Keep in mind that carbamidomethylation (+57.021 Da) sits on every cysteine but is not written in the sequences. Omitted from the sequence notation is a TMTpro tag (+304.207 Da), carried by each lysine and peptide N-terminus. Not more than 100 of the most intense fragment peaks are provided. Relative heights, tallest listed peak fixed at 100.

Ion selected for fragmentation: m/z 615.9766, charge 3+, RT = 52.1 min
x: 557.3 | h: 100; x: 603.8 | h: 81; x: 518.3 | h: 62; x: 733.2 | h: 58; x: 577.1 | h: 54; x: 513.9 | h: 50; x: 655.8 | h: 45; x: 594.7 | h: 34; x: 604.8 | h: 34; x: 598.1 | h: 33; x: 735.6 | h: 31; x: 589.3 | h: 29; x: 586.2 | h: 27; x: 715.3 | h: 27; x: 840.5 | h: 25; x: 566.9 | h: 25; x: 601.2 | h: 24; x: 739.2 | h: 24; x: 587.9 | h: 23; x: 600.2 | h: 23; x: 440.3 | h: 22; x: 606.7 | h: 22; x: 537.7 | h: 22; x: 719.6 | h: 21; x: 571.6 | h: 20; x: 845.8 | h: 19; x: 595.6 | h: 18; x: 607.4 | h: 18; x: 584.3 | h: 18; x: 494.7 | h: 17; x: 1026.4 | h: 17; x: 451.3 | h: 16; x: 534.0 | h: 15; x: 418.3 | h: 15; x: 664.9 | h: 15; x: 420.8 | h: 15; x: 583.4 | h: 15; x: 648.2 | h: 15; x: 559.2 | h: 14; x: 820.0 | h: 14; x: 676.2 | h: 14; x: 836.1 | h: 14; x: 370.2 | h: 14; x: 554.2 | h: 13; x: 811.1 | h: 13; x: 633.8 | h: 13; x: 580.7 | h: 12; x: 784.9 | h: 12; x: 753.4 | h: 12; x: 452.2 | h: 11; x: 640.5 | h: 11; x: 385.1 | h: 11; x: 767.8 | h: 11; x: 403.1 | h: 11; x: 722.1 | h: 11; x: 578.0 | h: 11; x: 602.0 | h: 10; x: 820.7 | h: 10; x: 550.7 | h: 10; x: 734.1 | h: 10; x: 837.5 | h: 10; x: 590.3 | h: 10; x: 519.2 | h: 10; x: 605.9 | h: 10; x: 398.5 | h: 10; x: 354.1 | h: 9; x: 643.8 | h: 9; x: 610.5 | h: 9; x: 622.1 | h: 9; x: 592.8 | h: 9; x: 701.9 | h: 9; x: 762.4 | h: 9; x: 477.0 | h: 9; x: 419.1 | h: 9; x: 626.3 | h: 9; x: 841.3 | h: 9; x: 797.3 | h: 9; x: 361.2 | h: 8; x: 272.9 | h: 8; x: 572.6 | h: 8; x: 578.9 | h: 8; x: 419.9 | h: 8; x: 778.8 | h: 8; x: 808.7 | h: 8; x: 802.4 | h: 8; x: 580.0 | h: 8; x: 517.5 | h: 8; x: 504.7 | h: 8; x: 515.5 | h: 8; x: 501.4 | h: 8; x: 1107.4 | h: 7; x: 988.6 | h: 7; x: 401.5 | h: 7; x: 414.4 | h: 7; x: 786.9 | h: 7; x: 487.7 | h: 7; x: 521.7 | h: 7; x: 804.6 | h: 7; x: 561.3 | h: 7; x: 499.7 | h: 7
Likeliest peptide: FSTVTGESGSADT(fo)VR (confidence 0.90)
Theoretical neutral mass: 1844.9077 Da | Error: +0.2 ppm | Explained intensity: 37% | Cleavages seen: 10 of 14 | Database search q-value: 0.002
Peaks accounted for:
403.1	y3
518.3	y4
589.3	y5
676.2	y6
733.2	y7
1107.4	y11
554.2	y11++
603.8	y12++
840.5	b5
1026.4	b7
513.9	b7++
557.3	b8++
664.9	b11++
786.9	b13++
802.4	y8-H2O
504.7	b7-H2O++
577.1	b9-H2O++
655.8	b11-H2O++
519.2	y4 isotope
590.3	y5 isotope
734.1	y7 isotope

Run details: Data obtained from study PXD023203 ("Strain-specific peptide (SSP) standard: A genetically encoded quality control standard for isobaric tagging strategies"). Sampled organism(s): Mus musculus. The sample: material: liver; mixed channels: liver from 8 mouse strains (129S1/SvImJ, A/J, C57BL/6J, CAST/EiJ, NOD/ShiLtJ, NZO/HlLtJ, PWK/PhJ, WSB/EiJ). Enzyme used for proteolysis: trypsin. Spectra were acquired by CID fragmentation; the instrument was Orbitrap Eclipse. Fragment tolerance: 0.5 m/z.